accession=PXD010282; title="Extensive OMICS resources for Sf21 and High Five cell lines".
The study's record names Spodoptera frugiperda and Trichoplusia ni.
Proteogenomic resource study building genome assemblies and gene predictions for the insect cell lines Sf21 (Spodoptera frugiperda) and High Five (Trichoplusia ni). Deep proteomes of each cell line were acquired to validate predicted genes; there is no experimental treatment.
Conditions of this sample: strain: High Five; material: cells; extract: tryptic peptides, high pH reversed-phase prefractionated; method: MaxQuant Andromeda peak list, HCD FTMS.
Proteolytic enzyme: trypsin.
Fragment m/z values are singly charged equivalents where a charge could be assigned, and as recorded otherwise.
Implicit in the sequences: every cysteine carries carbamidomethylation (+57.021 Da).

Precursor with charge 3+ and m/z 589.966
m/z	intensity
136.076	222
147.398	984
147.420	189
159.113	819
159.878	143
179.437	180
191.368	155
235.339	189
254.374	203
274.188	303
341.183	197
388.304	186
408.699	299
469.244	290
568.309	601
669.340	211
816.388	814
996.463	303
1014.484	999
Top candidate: SVPSGVQVPTPSQDDVR
Reliability: uncertain
Measured neutral mass: 1766.876 Da
Assigned peaks: y9 (1014.48), a2 (159.11), y7 (816.39), internal PSGVQV (568.31), y2 (274.19), y9-H2O (996.46), y7^2 (408.70), internal PSGVQ (469.24), internal VPSG (341.18)